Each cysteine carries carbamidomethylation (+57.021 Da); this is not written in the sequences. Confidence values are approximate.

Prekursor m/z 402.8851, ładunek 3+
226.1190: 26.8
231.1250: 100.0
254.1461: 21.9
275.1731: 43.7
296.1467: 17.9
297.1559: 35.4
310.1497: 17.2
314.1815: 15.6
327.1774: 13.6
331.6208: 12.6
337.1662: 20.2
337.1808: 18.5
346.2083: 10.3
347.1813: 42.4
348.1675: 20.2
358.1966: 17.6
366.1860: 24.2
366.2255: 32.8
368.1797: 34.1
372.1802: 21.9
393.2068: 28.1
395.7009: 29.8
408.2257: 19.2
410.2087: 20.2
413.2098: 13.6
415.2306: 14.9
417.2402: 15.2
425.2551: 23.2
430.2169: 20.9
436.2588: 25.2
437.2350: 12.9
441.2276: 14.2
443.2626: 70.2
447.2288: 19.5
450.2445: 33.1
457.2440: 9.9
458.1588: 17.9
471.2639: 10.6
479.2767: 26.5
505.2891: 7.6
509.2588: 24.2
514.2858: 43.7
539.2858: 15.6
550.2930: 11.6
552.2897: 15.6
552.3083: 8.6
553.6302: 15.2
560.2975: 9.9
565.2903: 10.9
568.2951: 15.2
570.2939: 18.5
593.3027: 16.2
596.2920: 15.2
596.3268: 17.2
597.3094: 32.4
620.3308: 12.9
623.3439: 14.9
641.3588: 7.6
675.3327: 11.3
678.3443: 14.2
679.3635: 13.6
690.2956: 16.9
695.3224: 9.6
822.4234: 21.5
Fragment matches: 275.17 y3 +GAK; 346.21 y4 +A; 443.26 y5 +P; 560.30 y11^2; 410.21 b4; 596.29 b5 +W; 347.18 b6^2 +P; 675.33 b6-18; 568.30 a5
Putative peptide: SGKHWPAPAGAK
Estimated confidence: near certain, 99%
Precursor mass error: +2.4 ppm; Explained intensity: 17%; Protein's organism: Caulobacter vibrioides; Measured neutral mass: 1205.633 Da; Order not fixed by the main ion series: G2-H4, G10-K12

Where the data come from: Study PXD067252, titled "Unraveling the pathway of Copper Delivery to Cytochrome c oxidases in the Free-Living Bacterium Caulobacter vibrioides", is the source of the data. Sampled organism(s): Caulobacter vibrioides NA1000. Recorded for this sample: strain: NA1000; material: whole cells. Cleavage enzyme: trypsin. Instrument used: timsTOF Pro.